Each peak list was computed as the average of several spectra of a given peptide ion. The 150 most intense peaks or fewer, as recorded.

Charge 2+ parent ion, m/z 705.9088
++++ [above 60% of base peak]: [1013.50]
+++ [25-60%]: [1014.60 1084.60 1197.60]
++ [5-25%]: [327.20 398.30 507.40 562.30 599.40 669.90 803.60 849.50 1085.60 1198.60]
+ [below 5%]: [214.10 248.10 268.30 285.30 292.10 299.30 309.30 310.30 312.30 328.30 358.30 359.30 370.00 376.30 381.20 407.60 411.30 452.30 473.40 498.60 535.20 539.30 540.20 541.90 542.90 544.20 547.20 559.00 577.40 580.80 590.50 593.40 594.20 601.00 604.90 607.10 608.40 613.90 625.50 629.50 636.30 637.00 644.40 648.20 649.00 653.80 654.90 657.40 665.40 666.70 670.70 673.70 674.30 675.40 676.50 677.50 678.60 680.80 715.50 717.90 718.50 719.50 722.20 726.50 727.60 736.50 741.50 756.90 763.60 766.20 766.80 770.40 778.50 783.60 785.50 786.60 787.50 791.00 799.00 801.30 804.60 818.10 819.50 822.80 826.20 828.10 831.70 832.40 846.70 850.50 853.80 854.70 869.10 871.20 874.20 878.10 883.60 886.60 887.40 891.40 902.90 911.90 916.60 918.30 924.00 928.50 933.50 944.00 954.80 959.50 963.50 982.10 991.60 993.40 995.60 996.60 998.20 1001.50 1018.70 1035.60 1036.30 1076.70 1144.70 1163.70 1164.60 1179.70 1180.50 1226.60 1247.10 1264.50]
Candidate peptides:
  NVLAPLQIWQTK [0.99]
Modified residues: none
Calculated monoisotopic mass: 1409.8031 Da
From protein: Armadillo repeat protein involved in nucleocytoplasmic transport Syo2 (syo2, Q9P7W7)
Protein positions: 120-131
Taxon: Schizosaccharomyces pombe
Peaks accounted for: 1013.50 is y8, 1084.60 is y9, 1014.60 is y8 iso1, 1197.60 is y10, 599.40 is y10^2, 327.20 is b3, 507.40 is y8^2, 398.30 is b4, 1198.60 is y10 iso1, 562.30 is y4, 1085.60 is y9 iso1, 849.50 is b8, 1035.60 is b9, 1163.70 is b10, 542.90 is y9^2, 832.40 is b8-NH3, 675.40 is y5, 995.60 is y8-H2O, 309.30 is b3-H2O, 608.40 is b6, 376.30 is y3, 850.50 is b8 iso1, 214.10 is b2, 381.20 is b4-NH3, 299.30 is a3, 1164.60 is b10 iso1

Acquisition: organism=Schizosaccharomyces pombe. These are CID spectra. Fragment tolerance: 0.5 m/z.